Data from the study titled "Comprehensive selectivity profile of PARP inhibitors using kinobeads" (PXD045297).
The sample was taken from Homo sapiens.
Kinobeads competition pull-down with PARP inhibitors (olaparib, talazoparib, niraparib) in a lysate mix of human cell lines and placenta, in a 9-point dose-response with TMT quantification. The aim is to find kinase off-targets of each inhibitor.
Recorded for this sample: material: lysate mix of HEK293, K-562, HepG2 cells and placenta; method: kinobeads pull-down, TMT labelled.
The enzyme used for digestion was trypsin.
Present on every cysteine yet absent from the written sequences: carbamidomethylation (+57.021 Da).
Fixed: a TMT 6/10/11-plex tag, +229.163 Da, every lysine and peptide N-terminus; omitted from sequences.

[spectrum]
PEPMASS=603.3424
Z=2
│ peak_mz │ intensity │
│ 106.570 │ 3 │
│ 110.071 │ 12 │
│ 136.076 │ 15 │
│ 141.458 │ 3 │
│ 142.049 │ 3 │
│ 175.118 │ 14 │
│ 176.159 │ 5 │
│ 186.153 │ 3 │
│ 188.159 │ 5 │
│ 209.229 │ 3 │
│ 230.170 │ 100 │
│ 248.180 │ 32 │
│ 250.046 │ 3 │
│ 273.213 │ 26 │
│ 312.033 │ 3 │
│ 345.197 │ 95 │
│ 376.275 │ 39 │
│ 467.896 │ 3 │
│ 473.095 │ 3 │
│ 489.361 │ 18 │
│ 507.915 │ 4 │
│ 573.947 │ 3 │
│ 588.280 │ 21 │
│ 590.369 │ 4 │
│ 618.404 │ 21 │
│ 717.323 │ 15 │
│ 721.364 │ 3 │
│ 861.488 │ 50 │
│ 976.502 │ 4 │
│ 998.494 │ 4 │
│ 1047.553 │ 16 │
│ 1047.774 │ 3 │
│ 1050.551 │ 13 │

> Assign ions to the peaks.
  376.275 y1 +K
  489.361 y2 +I
  618.404 y3 +E
  861.488 y6 +GAD
  345.197 b1 +N(+0.98)
  588.280 b4 +GAD
  717.323 b5 +E
  230.170 tag ion

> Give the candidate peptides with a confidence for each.
N(+0.98)GADEIK
Probability correct: 95%
Close rivals: n/a